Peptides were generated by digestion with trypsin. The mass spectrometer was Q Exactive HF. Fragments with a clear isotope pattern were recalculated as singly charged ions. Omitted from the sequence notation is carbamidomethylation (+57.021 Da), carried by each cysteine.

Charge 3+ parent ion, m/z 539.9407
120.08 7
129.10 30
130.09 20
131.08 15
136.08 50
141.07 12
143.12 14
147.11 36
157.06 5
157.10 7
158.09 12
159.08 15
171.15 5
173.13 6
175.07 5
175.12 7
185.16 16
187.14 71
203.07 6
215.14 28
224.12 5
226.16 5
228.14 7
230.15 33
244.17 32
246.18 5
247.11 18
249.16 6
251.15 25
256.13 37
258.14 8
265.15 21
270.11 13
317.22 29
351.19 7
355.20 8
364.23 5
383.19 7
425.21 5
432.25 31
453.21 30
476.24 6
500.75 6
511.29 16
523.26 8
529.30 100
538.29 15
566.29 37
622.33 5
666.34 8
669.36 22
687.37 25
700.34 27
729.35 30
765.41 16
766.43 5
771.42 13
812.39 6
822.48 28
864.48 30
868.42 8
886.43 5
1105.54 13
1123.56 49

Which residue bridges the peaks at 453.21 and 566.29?
Spacing 113.08 -> leucine or isoleucine (L/I), residue mass 113.08.

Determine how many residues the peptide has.
15 residues.

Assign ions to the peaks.
147.11 (y1 +K), 317.22 (y3 +GI), 432.25 (y4 +N[+0.9840]), 529.30 (y5 +P), 265.15 (y5²⁺), 687.37 (y7 +GT), 203.07 (b2 +SD), 453.21 (b4 +IH), 566.29 (b5 +L), 729.35 (b6 +Y), 129.10 (y1-H2O), 130.09 (y1-NH3), 669.36 (y7-H2O), 812.39 (b7-H2O), 175.07 (a2), 425.21 (a4), 256.13 (int. GTP), 270.11 (int. PN[+0.9840]G), 364.23 (int. IHL), 383.19 (int. PN[+0.9840]GI), 136.08 (imm(Y))

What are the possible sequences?
SDIHLYTTGTPN[+0.9840]GIK 99%